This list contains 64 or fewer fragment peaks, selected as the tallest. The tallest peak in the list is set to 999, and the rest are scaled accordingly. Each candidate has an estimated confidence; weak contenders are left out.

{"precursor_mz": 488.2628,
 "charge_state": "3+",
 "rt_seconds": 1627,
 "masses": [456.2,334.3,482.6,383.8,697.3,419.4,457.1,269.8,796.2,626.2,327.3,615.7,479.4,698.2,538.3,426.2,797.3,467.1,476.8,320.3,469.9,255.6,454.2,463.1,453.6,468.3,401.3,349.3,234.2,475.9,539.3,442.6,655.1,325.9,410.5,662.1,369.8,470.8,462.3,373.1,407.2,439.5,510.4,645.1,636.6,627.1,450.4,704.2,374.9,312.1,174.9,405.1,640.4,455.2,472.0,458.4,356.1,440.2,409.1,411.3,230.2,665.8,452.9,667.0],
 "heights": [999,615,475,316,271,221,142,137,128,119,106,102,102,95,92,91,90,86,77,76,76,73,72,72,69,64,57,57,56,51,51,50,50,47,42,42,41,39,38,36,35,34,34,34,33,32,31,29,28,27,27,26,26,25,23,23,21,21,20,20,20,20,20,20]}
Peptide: [TMT6plex]-GNHEVASINHR - 99%
Modifications: a TMT 6/10/11-plex tag on the N-terminus | Formula: C58[13C]4H100N21[15N]O19 | Matched intensity: 36% | Protein: Serine/threonine-protein phosphatase (PAPYR_7373, A0ABQ8UFR1) | Protein's organism: Paratrimastix pyriformis | Neutral mass: 1461.767 Da | Order not fixed by the main ion series: G1-H3, S7-I8
Identified fragments: 174.9 is y1 | 269.8 is b3++ | 312.1 is y2 | 334.3 is b4++ | 373.1 is a2 | 383.8 is b5++ | 419.4 is b6++ | 426.2 is y3 | 538.3 is b3 | 626.2 is y5 | 627.1 is y5 isotope | 697.3 is y6 | 698.2 is y6 isotope | 796.2 is y7

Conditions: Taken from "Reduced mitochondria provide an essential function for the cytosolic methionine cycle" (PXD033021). Organism(s): Paratrimastix pyriformis. Recorded for this sample: material: cells; tmt channels: differential centrifugation subcellular fractions (LOPIT). Digestion enzyme: trypsin. The fragmentation method was CID, and the measurements were made on Orbitrap Fusion. Expect fragment mass errors of up to 0.5 m/z.